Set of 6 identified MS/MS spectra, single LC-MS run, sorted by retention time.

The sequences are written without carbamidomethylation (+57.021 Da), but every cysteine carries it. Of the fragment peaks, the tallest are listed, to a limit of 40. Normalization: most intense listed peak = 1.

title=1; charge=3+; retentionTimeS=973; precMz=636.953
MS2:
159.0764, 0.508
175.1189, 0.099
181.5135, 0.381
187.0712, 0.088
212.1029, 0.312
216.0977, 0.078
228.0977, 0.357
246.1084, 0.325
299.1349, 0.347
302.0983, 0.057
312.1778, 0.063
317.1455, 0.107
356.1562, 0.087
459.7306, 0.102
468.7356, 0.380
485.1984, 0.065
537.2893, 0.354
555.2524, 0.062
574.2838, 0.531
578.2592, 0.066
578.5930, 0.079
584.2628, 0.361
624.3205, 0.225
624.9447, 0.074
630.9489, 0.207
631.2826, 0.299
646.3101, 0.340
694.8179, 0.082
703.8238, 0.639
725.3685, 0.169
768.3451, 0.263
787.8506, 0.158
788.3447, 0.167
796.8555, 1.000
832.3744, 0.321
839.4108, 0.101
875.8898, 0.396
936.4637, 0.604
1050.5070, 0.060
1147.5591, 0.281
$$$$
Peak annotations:
ion	m/z
y1 +R	175.1189
y2 +H	312.1778
y4 +PQ	537.2893
y5 +S	624.3205
y6 +T	725.3685
y7 +N	839.4108
y8 +P	936.4637
y8²⁺	468.7356
y9 +N	1050.5070
y10 +P	1147.5591
y10²⁺	574.2838
y12²⁺ +GS	646.3101
y13²⁺ +D	703.8238
y14²⁺ +E	768.3451
y15²⁺ +G	796.8555
y16²⁺ +A	832.3744
y16³⁺	555.2524
y17²⁺ +S	875.8898
y17³⁺	584.2628
b2 +SA	159.0764
b3 +S	246.1084
b4 +A	317.1455
y8-H2O²⁺	459.7306
y13-H2O²⁺	694.8179
y15-H2O²⁺	787.8506
y15-NH3²⁺	788.3447
b3-H2O	228.0977
b4-H2O	299.1349
b5-H2O	356.1562
b6-H2O	485.1984
precursor-H2O³⁺	630.9489
precursor-NH3³⁺	631.2826
internal-GE	187.0712
internal-PN	212.1029
internal-NT	216.0977
internal-GED	302.0983
Proposed peptides:
- SASAGEDGSPNPNTSPQHR | 99%
Monoisotopic mass: 1907.8358 Da
Intensity explained: 94%
Backbone bonds with an ion: 15 of 18
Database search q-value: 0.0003

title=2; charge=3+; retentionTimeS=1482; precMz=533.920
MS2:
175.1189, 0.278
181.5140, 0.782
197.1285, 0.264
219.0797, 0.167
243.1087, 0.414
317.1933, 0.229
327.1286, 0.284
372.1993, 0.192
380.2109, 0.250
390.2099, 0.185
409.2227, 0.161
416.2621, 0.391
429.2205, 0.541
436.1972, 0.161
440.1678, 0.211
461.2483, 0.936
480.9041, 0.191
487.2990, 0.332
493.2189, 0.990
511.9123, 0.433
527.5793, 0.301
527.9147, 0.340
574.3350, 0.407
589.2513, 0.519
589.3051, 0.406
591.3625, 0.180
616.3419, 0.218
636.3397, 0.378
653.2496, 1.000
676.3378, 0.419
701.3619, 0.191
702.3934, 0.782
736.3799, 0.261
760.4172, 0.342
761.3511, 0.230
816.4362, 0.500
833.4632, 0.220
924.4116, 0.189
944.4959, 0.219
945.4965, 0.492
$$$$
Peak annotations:
ion	m/z
y1 +R	175.1189
y3 +QS	390.2099
y4 +A	461.2483
y5 +Q	589.3051
y6 +S	676.3378
b7	761.3511
b8 +Y	924.4116
y3-H2O	372.1993
precursor-H2O³⁺	527.9147
Proposed peptides:
- GKLEM[Oxidation]EGYSQAQSR | 90%
Monoisotopic mass: 1598.7359 Da
Intensity explained: 21%
Backbone bonds with an ion: 6 of 13
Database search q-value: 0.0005

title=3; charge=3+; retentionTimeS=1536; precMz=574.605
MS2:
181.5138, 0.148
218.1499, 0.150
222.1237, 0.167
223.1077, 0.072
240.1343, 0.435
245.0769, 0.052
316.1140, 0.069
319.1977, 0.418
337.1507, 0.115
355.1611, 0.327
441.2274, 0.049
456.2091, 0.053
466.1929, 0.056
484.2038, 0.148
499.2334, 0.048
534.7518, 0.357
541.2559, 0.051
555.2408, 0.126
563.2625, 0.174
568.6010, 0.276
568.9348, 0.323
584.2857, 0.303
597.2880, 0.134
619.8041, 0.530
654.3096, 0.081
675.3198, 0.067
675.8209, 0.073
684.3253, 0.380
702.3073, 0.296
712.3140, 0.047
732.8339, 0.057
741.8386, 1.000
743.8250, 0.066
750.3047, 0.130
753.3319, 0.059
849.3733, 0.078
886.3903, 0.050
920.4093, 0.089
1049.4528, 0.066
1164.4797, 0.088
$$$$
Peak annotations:
ion	m/z
y2 +AK	218.1499
y3 +T	319.1977
y5 +YD	597.2880
y6 +D	712.3140
y8²⁺ +RE	499.2334
y9²⁺ +A	534.7518
y10²⁺ +V	584.2857
y11²⁺ +A	619.8041
y12²⁺ +E	684.3253
y13²⁺ +D	741.8386
b2 +[Gln->pyro-Glu]-QK	240.1343
b3 +D	355.1611
b4 +E	484.2038
b5 +A	555.2408
b6 +V	654.3096
b8²⁺ +AR	441.2274
b10²⁺ +ED	563.2625
b12²⁺ +YD	702.3073
y12-H2O²⁺	675.3198
y13-H2O²⁺	732.8339
b2-H2O	222.1237
b2-NH3	223.1077
b3-H2O	337.1507
b4-H2O	466.1929
b13-H2O²⁺	743.8250
a4	456.2091
precursor-H2O³⁺	568.6010
internal-DE	245.0769
internal-DEA	316.1140
precursor-H2O³⁺ M+1	568.9348
y12-H2O²⁺ M+1	675.8209
Proposed peptides:
- [Gln->pyro-Glu]-QKDEAVAREDYDTAK | 99%
Monoisotopic mass: 1720.7904 Da
Intensity explained: 89%
Backbone bonds with an ion: 11 of 14
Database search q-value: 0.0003

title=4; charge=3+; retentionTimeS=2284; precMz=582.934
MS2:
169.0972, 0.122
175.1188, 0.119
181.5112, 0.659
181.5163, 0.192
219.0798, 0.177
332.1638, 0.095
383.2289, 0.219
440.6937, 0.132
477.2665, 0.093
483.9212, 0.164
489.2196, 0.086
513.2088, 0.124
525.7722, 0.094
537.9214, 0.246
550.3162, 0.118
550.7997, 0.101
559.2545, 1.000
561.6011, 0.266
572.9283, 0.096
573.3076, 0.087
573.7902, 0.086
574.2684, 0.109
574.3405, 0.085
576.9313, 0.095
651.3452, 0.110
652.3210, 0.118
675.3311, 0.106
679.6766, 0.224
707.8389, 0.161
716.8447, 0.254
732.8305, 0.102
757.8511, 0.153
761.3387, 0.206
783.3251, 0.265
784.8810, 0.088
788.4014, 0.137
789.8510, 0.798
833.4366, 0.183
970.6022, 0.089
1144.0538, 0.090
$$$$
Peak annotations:
ion	m/z
y1 +R	175.1188
y5	651.3452
y6 +H	788.4014
y13²⁺	732.8305
y14²⁺ +G	761.3387
y15²⁺ +G	789.8510
y16³⁺ +P	559.2545
b2 +AP	169.0972
y15-CH4SO²⁺	757.8511
precursor-CH4SO³⁺	561.6011
precursor-H2O³⁺	576.9313
Proposed peptides:
- APGGGANTM[Oxidation]GEHLSFER | 90%
Monoisotopic mass: 1745.7791 Da
Intensity explained: 41%
Backbone bonds with an ion: 7 of 16
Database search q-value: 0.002

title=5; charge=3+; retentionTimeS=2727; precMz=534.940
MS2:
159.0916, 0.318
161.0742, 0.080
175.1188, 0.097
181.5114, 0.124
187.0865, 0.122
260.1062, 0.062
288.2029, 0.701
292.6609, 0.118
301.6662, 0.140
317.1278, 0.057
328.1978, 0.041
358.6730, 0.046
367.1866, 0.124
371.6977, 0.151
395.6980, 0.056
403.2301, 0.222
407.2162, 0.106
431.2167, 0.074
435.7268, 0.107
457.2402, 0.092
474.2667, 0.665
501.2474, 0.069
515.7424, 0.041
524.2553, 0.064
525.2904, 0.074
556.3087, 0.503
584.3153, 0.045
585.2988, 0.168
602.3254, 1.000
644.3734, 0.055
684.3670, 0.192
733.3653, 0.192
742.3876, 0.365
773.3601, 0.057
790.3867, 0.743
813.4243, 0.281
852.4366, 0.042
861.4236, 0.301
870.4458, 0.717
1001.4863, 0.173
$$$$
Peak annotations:
ion	m/z
y1 +R	175.1188
y2 +L	288.2029
y3 +D	403.2301
y4 +A	474.2667
y5 +Q	602.3254
y5²⁺	301.6662
y6 +M	733.3653
y6²⁺	367.1866
y7 +G	790.3867
y7²⁺	395.6980
y8 +A	861.4236
y8²⁺	431.2167
y9²⁺ +W	524.2553
b3 +KAQ	328.1978
b4 +E	457.2402
b5 +V	556.3087
b6 +W	742.3876
b6²⁺	371.6977
b7 +A	813.4243
b7²⁺	407.2162
b8 +G	870.4458
b8²⁺	435.7268
b9 +M	1001.4863
b9²⁺	501.2474
y5-H2O	584.3153
y5-NH3	585.2988
y5-H2O²⁺	292.6609
y6-NH3²⁺	358.6730
y7-NH3	773.3601
y9-NH3²⁺	515.7424
b8-H2O	852.4366
internal-MQ	260.1062
internal-GMQ	317.1278
imm. W	159.0916
Proposed peptides:
- KAQEVWAGMQADLR | 99%
Monoisotopic mass: 1601.7984 Da
Intensity explained: 92%
Backbone bonds with an ion: 11 of 13
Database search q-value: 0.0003

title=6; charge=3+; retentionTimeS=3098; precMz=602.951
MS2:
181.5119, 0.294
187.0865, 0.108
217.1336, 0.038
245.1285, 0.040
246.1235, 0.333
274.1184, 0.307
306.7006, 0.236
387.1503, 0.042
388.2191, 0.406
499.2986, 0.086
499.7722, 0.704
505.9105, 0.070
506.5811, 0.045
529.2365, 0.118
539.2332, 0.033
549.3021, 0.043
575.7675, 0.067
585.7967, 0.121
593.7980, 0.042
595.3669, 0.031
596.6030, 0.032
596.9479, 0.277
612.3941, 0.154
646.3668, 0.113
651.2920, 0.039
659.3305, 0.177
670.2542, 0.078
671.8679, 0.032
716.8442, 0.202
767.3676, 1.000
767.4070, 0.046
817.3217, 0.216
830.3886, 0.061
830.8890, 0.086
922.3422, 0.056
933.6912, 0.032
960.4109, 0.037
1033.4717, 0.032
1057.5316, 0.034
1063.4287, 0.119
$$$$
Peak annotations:
ion	m/z
y5	612.3941
y5²⁺	306.7006
y9²⁺	499.7722
y11²⁺ +GD	585.7967
y12²⁺ +F	659.3305
y13²⁺ +D	716.8442
y14²⁺ +T	767.3676
b2 +SW	274.1184
y5-NH3	595.3669
a2	246.1235
precursor-H2O³⁺	596.9479
internal-DPSS	387.1503
Proposed peptides:
- SWTDFGDPSSDPALRR | 90%
Monoisotopic mass: 1805.8333 Da
Intensity explained: 60%
Backbone bonds with an ion: 6 of 15
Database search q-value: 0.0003

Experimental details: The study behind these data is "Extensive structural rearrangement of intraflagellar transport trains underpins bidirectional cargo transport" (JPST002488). This sample is of Chlamydomonas reinhardtii origin. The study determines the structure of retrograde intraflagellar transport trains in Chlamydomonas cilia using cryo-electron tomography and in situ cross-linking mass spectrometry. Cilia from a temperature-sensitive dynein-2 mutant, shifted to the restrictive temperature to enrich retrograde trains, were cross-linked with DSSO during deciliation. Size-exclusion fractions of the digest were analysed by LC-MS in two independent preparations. Sample details: strain: CC-4422 (dhc1b-3, mt+); genotype: dhc1b-3 temperature-sensitive dynein-2 heavy chain mutant; material: cilia; treatment: 34 °C for 10 hours, in situ DSSO cross-linking; medium: Tris-acetate-phosphate (TAP); extract: DSSO cross-linked peptides, size exclusion chromatography fraction; fraction: SEC B12. Digest: trypsin. Instrument of acquisition: Orbitrap Eclipse.